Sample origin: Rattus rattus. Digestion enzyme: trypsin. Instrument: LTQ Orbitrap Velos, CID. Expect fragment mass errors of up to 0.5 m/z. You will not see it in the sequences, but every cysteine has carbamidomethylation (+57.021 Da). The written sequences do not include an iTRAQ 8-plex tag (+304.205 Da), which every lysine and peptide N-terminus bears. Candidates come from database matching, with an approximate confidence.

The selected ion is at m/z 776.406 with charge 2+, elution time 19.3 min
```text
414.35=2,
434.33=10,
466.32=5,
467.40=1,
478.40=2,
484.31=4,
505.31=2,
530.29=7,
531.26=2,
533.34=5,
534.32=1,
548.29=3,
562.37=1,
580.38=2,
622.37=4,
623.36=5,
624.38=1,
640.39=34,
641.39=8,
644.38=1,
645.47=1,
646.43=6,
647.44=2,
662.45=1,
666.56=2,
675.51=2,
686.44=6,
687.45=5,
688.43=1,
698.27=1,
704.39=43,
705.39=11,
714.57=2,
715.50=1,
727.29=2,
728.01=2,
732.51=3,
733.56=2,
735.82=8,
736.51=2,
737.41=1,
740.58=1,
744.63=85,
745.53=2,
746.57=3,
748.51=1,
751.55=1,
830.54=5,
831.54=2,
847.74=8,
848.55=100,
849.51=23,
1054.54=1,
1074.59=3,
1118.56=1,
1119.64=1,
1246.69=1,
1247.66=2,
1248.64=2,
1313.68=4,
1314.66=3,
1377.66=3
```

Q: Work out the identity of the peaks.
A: y5 = 704.39; b1 +E = 434.33; b2 +V = 533.34; b3 +L = 646.43; b5 +SD = 848.55; b7 +PE = 1074.59; b9 +M[Oxidation]R = 1377.66; y5-H2O = 686.44; b5-H2O = 830.54; b2 isotope = 534.32; b3 isotope = 647.44; y5 isotope = 705.39; b5-H2O isotope = 831.54; b5 isotope = 849.51

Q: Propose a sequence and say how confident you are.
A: {"EVLSDPEM[Oxidation]RR": "99%"}

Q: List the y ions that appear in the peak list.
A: y5.

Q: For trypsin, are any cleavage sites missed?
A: Missed after R9; count 1.

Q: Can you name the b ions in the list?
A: b1, b2, b3, b5, b7 and b9.